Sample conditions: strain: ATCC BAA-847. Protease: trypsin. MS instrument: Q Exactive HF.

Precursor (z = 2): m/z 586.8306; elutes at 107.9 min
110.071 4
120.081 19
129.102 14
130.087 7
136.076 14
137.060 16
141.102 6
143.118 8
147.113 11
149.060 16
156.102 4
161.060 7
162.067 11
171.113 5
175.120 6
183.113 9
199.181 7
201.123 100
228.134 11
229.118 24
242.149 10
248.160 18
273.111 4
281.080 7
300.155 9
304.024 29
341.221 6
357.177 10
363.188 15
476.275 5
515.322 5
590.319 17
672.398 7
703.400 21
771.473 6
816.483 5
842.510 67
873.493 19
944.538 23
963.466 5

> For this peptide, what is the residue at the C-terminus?
Lysine, i.e. K.

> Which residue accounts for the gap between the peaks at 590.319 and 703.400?
The gap is 113.081, which matches leucine or isoleucine (L/I), residue mass 113.084.

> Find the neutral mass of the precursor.
Take the m/z, subtract 1.00728, multiply what remains by 2, and you get 1171.647 Da.

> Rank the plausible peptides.
DIAGILNIDTK
How sure: secure, 99%

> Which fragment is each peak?
  129.102 y1-H2O
  130.087 y1-NH3
  143.118 internal-GI-CO
  147.113 y1
  171.113 internal-GI
  201.123 a2
  228.134 internal-LN
  229.118 b2
  242.149 internal-IAG
  248.160 y2
  300.155 b3
  341.221 internal-ILN
  357.177 b4
  363.188 y3
  476.275 y4
  590.319 y5
  703.400 y6
  816.483 y7
  944.538 y9